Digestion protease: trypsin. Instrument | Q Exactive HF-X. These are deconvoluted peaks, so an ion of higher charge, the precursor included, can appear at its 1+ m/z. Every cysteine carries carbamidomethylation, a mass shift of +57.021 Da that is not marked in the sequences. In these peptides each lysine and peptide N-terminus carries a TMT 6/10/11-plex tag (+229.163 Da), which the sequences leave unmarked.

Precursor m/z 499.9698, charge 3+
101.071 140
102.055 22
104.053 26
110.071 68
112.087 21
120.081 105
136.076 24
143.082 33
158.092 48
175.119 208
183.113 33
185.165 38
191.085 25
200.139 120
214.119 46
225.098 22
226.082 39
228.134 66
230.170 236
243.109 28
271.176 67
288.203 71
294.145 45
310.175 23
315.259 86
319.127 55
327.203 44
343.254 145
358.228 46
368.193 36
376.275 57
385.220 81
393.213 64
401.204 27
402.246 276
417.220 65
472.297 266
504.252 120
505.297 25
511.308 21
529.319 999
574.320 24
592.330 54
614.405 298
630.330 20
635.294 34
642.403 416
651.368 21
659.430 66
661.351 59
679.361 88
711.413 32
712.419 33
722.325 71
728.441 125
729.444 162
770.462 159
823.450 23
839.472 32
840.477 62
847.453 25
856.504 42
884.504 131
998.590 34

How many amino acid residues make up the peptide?
It has 11 residues.

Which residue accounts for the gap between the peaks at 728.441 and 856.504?
The gap equals 128.063 and corresponds to glutamine (Q), which has a residue mass of 128.059.

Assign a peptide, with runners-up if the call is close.
IEGLQNLVNLR
Est. probability: 99%
Close rivals: none close

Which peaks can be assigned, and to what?
  529.32 b3
  642.40 b4
  614.41 y5
  402.25 y3
  472.30 b2
  230.17 intact tag
  175.12 y1
  770.46 b5
  343.25 b1
  101.07 imm(Q)
  884.50 b6
  728.44 y6
  200.14 internal NL-28
  315.26 a1
  385.22 y3-17
  288.20 y2
  271.18 y2-17
  228.13 internal NL
  158.09 y1-17
  214.12 internal VN
  327.20 internal NLV
  856.50 y7
  839.47 y7-17
  711.41 y6-17
  243.11 internal QN
  505.30 y9-17(2+)
  102.06 imm(E)
  112.09 imm(R-17)
  511.31 b3-18

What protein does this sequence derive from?
Protein phosphatase 1 regulatory subunit 7 (PPP1R7, Q15435), residues 245 to 255.

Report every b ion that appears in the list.
b1, b2, b3, b4, b5 and b6.